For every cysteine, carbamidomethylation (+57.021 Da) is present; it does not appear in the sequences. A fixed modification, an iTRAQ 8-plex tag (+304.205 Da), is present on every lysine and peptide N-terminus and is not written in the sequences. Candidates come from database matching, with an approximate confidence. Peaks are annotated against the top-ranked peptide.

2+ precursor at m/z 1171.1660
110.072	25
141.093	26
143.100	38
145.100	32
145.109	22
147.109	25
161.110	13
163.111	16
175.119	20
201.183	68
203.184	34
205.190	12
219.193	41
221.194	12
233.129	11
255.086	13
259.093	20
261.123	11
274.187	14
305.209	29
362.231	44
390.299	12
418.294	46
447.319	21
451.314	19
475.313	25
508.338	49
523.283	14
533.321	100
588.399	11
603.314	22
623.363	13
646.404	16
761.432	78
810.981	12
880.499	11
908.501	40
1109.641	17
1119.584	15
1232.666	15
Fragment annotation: y_1 +K (451.314); y_2 +G (508.338); y_3 +D (623.363); y_7 (1109.641); b_1 +L (418.294); b_2 +D (533.321); b_3 +L (646.404); b_4 +D (761.432); b_5 +F (908.501); b_7 +PN (1119.584); b_8 +L (1232.666); a_1 (390.299); a_5 (880.499); cleaved tag (305.209)
Best hit: LDLDFPNLPYLLDGK
Confidence in the match: 0.99
Other contenders: -
Modified residues: only the fixed ones; Theoretical neutral mass: 2340.3191 Da; Matched intensity: 43%; Backbone bonds with an ion: 10 of 14; From protein: Glutathione S-transferase Mu 3 (GSTM3, P21266); Location: 57-71; Observed mass: 2340.317 Da; Order not shown by the fragments: P6-N7, P9-L12

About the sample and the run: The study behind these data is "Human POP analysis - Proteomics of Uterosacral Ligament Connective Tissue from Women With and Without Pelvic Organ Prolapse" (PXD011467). Taxon: Homo sapiens. The protease here was trypsin. Analysis was carried out on Q Exactive.